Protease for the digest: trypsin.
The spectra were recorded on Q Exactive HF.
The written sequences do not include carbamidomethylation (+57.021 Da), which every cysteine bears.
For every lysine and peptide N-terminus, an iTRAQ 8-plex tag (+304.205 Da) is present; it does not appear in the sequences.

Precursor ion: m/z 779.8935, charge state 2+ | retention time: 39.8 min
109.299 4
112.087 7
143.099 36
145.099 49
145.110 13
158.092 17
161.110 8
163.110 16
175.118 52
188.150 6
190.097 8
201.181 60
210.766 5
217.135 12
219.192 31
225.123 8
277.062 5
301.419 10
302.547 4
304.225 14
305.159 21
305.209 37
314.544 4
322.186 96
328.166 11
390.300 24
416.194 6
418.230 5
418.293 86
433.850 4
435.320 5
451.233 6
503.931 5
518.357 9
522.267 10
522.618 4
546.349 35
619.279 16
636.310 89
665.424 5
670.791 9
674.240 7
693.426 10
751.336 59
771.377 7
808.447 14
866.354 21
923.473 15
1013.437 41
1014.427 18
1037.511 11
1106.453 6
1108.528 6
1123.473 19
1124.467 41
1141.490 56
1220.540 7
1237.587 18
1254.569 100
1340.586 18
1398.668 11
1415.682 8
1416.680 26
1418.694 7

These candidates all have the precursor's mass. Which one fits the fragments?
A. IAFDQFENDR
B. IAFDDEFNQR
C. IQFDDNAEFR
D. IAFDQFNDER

The peptide is IQFDDNAEFR (C). Matched b and y ions by option: 3 for A, 3 for B, 16 for C and 3 for D.

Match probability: 0.99
Peak labels:
322.186	y2
636.310	y5
418.293	b1
751.336	y6
1141.490	y9
175.118	y1
1013.437	y8
1124.467	y9-NH3
305.209	whole tag
546.349	b2
390.300	a1
305.159	y2-NH3
866.354	y7
1123.473	y9-H2O
1237.587	b8
158.092	y1-NH3
619.279	y5-NH3
923.473	b5
808.447	b4
1037.511	b6
522.267	y4
693.426	b3
518.357	a2
771.377	p-NH3^2
112.087	immonium R-NH3
451.233	y3
665.424	a3